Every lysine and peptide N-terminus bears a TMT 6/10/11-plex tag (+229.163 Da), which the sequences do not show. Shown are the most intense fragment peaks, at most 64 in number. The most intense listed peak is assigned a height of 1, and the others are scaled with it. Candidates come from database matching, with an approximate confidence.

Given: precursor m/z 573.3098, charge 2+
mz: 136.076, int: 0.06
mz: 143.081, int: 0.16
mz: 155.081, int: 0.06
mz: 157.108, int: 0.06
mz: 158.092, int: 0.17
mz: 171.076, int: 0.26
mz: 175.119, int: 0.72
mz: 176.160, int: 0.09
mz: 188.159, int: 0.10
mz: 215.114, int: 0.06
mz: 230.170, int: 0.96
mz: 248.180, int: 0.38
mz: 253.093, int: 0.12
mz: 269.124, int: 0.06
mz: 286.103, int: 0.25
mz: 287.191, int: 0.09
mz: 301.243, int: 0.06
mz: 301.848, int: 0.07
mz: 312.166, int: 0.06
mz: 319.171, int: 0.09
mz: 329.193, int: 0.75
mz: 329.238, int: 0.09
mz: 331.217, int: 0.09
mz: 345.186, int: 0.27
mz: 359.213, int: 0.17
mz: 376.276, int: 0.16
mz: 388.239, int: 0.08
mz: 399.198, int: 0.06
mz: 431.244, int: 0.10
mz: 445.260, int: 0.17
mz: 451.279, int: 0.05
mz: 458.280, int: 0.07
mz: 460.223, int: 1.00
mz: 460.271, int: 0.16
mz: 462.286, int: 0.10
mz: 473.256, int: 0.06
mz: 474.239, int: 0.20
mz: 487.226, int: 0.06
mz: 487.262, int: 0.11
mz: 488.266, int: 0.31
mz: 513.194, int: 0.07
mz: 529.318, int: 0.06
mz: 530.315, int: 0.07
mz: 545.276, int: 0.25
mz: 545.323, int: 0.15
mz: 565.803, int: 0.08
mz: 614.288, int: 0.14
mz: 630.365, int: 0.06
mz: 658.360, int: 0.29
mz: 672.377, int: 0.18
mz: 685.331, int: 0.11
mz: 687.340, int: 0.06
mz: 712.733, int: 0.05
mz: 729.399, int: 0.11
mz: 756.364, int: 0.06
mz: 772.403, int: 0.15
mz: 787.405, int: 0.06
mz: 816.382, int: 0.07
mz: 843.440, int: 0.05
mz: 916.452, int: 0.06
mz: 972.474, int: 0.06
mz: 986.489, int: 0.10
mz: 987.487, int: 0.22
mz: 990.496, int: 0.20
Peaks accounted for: y1 +R (175.119) | y6 (672.377) | y7 +D (787.405) | b1 +E (359.213) | b2 +D (474.239) | b3 +A (545.276) | b4 +I (658.360) | b5 +N (772.403) | b6 +A (843.440) | y1-H2O (157.108) | y1-NH3 (158.092) | a1 (331.217) | a4 (630.365) | whole tag (230.170)
Best hit: EDAINAQR (prob. 0.99)
Modified residues: only the fixed ones | Precursor error: +1.0 ppm | Intensity explained: 32% | Cleavages seen: 7 of 7 | From protein: Paramyosin (A0A286QYA2) | Neutral mass: 1144.605 Da | Specificity: one end was not made by the enzyme | Residues whose order the peaks leave open: none

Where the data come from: Sample origin: Haliotis discus hannai. Recorded for this sample: run type: fraction series; material: cerebral ganglion; time of day: 00:00 (group D) and 12:00 (group L) mixed in TMT set. The peptides come from proteins digested with trypsin. Fragmentation: HCD; instrument: LTQ FT.